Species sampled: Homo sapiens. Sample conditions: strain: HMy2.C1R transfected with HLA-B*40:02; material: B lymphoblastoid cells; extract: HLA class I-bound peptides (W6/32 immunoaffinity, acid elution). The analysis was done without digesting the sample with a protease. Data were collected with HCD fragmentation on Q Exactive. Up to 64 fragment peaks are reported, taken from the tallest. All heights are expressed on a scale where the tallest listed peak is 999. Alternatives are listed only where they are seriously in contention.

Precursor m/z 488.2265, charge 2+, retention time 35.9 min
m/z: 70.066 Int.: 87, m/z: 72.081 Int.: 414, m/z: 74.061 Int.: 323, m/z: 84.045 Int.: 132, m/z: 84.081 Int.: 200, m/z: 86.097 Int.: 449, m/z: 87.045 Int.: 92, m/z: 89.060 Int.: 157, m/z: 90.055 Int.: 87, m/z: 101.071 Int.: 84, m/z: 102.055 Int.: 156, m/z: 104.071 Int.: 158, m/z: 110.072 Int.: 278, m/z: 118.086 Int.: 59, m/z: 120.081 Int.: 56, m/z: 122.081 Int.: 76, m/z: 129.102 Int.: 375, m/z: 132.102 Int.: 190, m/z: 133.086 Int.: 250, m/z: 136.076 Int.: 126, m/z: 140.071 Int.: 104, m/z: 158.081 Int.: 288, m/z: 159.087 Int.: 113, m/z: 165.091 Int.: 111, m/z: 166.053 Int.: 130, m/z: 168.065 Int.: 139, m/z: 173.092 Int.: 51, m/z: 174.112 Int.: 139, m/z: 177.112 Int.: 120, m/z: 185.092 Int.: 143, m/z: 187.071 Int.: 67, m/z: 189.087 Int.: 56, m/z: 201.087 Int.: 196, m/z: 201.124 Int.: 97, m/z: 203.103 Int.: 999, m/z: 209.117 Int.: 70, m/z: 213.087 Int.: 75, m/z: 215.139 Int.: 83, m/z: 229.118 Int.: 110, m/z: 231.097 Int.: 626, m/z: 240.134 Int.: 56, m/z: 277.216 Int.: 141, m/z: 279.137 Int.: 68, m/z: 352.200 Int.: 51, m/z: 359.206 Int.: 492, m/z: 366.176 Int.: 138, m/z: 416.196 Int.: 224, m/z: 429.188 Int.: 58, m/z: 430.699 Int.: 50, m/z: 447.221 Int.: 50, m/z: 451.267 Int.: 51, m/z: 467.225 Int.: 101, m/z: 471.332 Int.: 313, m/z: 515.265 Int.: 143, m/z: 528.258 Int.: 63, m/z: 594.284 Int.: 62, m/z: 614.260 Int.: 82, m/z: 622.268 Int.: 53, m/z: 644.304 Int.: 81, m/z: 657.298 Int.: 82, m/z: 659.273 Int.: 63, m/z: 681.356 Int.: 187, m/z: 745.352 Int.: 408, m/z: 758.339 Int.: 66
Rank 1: TETEVHM[+15.9949]L 99%
PTMs: oxidation on M7 | Chemical formula: C40H66N10O16S | Calculated monoisotopic mass: 974.4379 Da | Mass error: +0.6 ppm | Bond coverage: 6 of 7 | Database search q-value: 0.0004 | Residues whose order the peaks leave open: T1-E2
Matched peaks: 132.102 y1 | 279.137 y2 | 416.196 y3 | 515.265 y4 | 644.304 y5 | 745.352 y6 | 231.097 b2 | 215.139 y2-CH4SO | 352.200 y3-CH4SO | 451.267 y4-CH4SO | 681.356 y6-CH4SO | 213.087 b2-H2O | 74.061 a1 | 203.103 a2 | 201.124 internal-EV-CO | 229.118 internal-EV | 366.176 internal-EVH | 467.225 internal-TEVH | 72.081 imm(V) | 84.045 imm(E-H2O) | 86.097 imm(L/I) | 102.055 imm(E) | 110.072 imm(H)